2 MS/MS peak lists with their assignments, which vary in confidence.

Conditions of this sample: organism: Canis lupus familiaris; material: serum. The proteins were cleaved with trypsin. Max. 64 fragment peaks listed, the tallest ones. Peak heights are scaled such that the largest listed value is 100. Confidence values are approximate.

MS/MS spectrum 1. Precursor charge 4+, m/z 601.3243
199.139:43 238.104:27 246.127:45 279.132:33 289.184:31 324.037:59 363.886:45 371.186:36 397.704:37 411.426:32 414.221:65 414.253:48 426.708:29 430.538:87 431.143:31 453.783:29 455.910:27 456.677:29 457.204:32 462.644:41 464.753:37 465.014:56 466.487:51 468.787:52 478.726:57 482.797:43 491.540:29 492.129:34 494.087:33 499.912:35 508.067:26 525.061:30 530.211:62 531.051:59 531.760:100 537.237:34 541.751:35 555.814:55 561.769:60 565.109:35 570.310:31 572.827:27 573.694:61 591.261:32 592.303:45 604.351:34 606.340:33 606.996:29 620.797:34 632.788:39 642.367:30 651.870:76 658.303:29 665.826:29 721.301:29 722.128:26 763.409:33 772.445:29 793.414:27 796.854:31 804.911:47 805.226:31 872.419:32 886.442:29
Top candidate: unidentified

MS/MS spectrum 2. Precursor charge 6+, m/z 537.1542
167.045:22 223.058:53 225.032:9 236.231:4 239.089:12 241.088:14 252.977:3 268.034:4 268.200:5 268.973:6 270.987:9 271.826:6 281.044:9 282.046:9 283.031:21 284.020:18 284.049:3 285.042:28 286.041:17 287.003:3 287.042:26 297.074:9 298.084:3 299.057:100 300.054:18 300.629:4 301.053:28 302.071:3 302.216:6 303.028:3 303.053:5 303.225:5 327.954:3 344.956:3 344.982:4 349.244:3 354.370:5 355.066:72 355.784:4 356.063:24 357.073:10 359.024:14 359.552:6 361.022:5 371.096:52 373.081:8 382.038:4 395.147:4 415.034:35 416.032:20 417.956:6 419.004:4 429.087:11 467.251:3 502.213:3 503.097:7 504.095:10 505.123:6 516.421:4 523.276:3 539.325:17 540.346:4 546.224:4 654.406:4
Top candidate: no reliable match